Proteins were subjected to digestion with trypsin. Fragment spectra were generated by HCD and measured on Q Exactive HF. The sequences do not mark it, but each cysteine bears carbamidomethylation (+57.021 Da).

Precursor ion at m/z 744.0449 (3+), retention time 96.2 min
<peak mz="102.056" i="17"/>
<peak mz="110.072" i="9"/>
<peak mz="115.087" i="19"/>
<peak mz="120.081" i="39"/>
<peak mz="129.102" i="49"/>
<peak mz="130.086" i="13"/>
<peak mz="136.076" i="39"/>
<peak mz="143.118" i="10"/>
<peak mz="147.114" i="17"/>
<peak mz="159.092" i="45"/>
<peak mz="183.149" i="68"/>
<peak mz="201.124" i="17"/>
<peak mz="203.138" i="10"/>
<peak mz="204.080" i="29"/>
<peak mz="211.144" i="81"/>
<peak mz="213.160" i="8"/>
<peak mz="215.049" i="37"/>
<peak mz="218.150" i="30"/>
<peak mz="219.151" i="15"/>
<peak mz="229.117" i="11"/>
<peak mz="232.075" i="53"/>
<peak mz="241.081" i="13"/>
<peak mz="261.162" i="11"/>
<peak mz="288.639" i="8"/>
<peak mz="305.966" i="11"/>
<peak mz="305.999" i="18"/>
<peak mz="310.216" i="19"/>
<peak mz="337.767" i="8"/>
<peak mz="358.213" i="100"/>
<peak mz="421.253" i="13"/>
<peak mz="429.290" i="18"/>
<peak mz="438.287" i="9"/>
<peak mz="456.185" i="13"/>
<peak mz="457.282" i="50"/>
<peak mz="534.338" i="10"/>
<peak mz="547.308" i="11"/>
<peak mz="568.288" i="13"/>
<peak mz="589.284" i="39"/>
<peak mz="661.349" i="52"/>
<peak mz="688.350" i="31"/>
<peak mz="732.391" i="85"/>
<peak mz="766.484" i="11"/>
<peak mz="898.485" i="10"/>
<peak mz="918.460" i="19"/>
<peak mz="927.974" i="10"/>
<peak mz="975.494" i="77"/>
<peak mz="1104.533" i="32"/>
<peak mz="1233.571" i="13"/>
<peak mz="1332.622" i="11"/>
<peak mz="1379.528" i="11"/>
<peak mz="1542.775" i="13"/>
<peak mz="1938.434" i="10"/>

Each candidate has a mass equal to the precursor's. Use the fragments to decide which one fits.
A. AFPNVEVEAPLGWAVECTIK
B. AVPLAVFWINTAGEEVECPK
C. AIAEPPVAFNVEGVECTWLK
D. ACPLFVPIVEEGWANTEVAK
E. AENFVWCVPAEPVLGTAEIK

It's D: ACPLFVPIVEEGWANTEVAK.

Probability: 99%
Annotated peaks: 102.056 = imm(E) | 120.081 = imm(F) | 129.102 = y1-H2O | 130.086 = y1-NH3 | 147.114 = y1 | 159.092 = imm(W) | 183.149 = PL-CO internal | 201.124 = y2-NH3 | 204.080 = a2 | 211.144 = PL internal | 213.160 = IV internal | 218.150 = y2 | 229.117 = VE internal | 232.075 = b2 | 261.162 = LF internal | 310.216 = VPI internal | 358.213 = PLF internal | 457.282 = PLFV internal | 547.308 = y5 | 589.284 = b5 | 661.349 = y6 | 688.350 = b6 | 732.391 = y7 | 898.485 = b8 | 918.460 = y8 | 975.494 = y9 | 1104.533 = y10 | 1233.571 = y11 | 1332.622 = y12 | 1542.775 = y14